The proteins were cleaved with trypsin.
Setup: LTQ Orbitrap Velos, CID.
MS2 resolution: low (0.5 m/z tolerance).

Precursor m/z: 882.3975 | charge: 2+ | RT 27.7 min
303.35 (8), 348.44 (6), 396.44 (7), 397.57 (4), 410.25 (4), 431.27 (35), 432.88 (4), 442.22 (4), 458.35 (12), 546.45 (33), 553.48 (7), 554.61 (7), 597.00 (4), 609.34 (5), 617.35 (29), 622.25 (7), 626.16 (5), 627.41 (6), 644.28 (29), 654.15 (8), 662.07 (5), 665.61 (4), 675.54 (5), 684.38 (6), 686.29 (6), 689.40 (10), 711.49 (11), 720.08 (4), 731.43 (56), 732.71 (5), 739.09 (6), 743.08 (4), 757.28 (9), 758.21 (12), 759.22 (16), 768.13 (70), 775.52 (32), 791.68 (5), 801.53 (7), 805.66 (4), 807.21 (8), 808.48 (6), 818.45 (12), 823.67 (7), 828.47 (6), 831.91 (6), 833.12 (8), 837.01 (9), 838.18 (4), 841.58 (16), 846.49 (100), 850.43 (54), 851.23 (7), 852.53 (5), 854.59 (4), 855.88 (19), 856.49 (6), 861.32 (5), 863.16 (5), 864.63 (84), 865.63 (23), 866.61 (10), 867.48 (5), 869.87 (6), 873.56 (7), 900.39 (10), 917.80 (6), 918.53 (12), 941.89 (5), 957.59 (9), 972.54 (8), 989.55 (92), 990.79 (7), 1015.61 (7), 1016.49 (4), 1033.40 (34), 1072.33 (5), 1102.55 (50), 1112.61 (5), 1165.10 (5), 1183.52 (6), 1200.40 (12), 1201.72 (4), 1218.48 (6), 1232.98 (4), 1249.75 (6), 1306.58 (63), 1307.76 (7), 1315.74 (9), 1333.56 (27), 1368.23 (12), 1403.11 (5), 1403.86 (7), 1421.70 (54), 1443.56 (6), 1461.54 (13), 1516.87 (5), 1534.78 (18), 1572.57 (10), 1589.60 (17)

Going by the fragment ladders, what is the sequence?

A neutral mass of 1762.780 Da follows from the precursor at m/z 882.3975 with charge 2+.

y ions, from the C-terminus, starting at water plus a proton (19.018):
y2 303.35: +284.33 = possibly F + H, or H + M(+15.99), or K/Q + R
y3 431.27: +127.92 = K/Q
y4 546.45: +115.18 = D
y5 617.35: +70.90 = A
y6 731.43: +114.08 = N
y7 846.49: +115.06 = D
y 989.55: +143.06 = a gap, not read here
y 1102.55: +113.00 = L/I
y 1249.75: +147.20 = possibly F, or M(+15.99)
y 1306.58: +56.83 = G
y 1421.70: +115.12 = D
y 1534.78: +113.08 = L/I
The gap from the last y ion to the whole peptide (MH+) is 229.01, which corresponds to possibly D + N, or K/Q + T

b ladder as read from the N-terminus, with a proton (1.007) as the base:
b 458.35: +457.34 = a gap, not read here
b 775.52: +317.17 = possibly M + W
b 918.53: +143.01 = a gap, not read here
b 1033.40: +114.87 = D
b 1218.48: +185.08 = possibly A + N, or G + K/Q
b 1333.56: +115.08 = D
Step from the last b ion to MH+ less water: 412.22 = a gap, not read here

Putting the steps together: {229.01}LDG{147.20}L{143.01}DNAD(K/Q){284.33}. This is not a full sequence. Leu and Ile weigh the same, so both are written L.

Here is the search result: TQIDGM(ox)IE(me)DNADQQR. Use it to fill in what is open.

TQ accounts for the 229.01 gap (calc. 229.106).
M(ox) accounts for the 147.20 gap (calc. 147.035).
E(me) accounts for the 143.01 gap (calc. 143.058).
QR accounts for the 284.33 gap (calc. 284.160).
The whole peptide comes to 1762.779 Da, against 1762.780 measured.

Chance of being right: 90%
Peak annotations: y2 (303.35) | y3 (431.27) | b4 (458.35) | y4 (546.45) | y5 (617.35) | b6-H2O (644.28) | y11²⁺ (654.15) | y12²⁺ (711.49) | y6 (731.43) | y13²⁺ (768.13) | b7 (775.52) | y7-H2O (828.47) | y7 (846.49) | precursor-H2O²⁺ (873.56) | b8 (918.53) | y8-NH3 (972.54) | y8 (989.55) | b9-H2O (1015.61) | b9 (1033.40) | y9 (1102.55) | b11 (1218.48) | y10 (1249.75) | y11 (1306.58) | y11 13C (1307.76) | b12-H2O (1315.74) | b12 (1333.56) | y12 (1421.70) | y13 (1534.78)